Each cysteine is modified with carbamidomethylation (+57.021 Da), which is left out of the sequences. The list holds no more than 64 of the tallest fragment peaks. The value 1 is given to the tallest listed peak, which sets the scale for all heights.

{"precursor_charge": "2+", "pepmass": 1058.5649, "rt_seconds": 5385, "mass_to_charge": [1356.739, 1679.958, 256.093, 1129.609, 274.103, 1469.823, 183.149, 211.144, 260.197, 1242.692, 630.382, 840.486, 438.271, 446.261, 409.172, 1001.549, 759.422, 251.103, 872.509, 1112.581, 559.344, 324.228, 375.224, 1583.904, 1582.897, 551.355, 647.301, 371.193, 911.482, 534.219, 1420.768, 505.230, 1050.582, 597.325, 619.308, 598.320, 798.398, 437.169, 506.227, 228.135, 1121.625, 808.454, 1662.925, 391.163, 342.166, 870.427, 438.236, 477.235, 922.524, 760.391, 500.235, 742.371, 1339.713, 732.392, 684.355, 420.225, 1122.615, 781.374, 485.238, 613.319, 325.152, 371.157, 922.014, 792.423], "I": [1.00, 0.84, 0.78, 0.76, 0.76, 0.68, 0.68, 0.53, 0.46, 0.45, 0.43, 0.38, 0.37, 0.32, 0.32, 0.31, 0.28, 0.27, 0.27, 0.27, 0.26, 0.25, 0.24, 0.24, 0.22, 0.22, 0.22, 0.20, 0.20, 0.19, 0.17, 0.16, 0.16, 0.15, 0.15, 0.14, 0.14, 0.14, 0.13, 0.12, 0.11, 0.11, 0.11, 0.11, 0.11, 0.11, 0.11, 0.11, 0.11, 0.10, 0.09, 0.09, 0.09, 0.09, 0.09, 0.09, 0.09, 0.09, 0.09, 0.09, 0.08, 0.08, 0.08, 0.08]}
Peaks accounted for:
y2: 260.197
y3: 375.224
y4: 446.261
y5: 559.344
y6: 630.382
y7: 759.422
y8: 872.509
y9: 1001.549
y10: 1129.609
y11: 1242.692
y12: 1356.739
y13: 1469.823
y14: 1582.897
y15: 1679.958
y15^2: 840.486
y16^2: 922.014
b3: 274.103
b4: 437.169
b5: 534.219
b6: 647.301
b7: 760.391
y10-NH3: 1112.581
y15-NH3: 1662.925
b3-H2O: 256.093
b7-H2O: 742.371
a4: 409.172
a5: 506.227
a6: 619.308
a7: 732.392
int. PI-CO: 183.149
int. PI: 211.144
int. LN: 228.135
int. PIL: 324.228
int. IQE: 371.193
int. PILN: 438.271
int. NIQE: 485.238
int. QELE: 500.235
int. PILNI: 551.355
y14 13C: 1583.904
Likeliest peptide: GTDYPILNIQELEALADLK
Confidence: 0.99
Modified residues: none
Theoretical neutral mass: 2115.1100 Da
Source protein: PPi-type phosphoenolpyruvate carboxykinase 1 (PEPCK1, C4LY96)
Protein's organism: Entamoeba histolytica
Residues whose order the peaks leave open: G1-D3, L18-K19

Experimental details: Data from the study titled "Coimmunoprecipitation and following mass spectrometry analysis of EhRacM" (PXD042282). Sample source (organism): Entamoeba histolytica HM-1:IMSS. Conditions of this sample: strain: HM-1:IMSS; material: trophozoites; genotype: HA-EhRacM overexpression; treatment: DSP crosslinking; medium: BIS medium; extract: anti-HA co-immunoprecipitation eluate. Protease used: trypsin. MS/MS acquired on Orbitrap Fusion Lumos.